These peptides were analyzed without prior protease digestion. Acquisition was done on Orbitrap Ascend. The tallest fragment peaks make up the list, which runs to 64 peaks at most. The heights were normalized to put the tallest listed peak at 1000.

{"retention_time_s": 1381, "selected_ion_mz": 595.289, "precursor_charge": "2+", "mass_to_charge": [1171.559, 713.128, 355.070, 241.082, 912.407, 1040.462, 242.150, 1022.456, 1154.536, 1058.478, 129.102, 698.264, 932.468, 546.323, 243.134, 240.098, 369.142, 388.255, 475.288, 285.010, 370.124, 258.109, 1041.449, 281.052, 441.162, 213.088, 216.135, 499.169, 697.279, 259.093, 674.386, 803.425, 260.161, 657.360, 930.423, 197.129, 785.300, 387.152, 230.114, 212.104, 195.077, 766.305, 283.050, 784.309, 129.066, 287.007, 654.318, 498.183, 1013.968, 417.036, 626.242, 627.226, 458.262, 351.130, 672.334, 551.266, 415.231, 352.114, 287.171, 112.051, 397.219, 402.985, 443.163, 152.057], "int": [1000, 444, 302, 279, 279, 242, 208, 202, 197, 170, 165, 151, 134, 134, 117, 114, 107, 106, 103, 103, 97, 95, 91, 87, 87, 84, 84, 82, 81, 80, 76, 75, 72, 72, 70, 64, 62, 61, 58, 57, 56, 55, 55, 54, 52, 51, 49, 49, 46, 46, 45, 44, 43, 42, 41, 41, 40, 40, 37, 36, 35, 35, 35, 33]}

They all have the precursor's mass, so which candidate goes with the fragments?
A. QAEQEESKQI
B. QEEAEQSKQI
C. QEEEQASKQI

Best fit: C
Matched b and y ions per candidate: 5 for A, 9 for B and 11 for C.

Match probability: 99%
Fragment annotation: 241.08 = b2-NH3, 912.41 = b8-H2O, 1040.46 = b9-H2O, 242.15 = y2-H2O, 1058.48 = b9, 698.26 = b6-NH3, 932.47 = y8, 546.32 = y5, 243.13 = y2-NH3, 240.10 = b2-H2O, 369.14 = b3-H2O, 388.26 = y3, 475.29 = y4, 370.12 = b3-NH3, 258.11 = b2, 1041.45 = b9-NH3, 216.14 = internal SK, 499.17 = b4-NH3, 697.28 = b6-H2O, 259.09 = internal EE, 674.39 = y6, 803.43 = y7, 260.16 = y2, 657.36 = y6-NH3, 930.42 = b8, 785.30 = b7-NH3, 387.15 = b3, 230.11 = a2, 784.31 = b7-H2O, 498.18 = b4-H2O, 626.24 = b5-H2O, 627.23 = b5-NH3, 458.26 = y4-NH3, 415.23 = internal QASK, 287.17 = internal ASK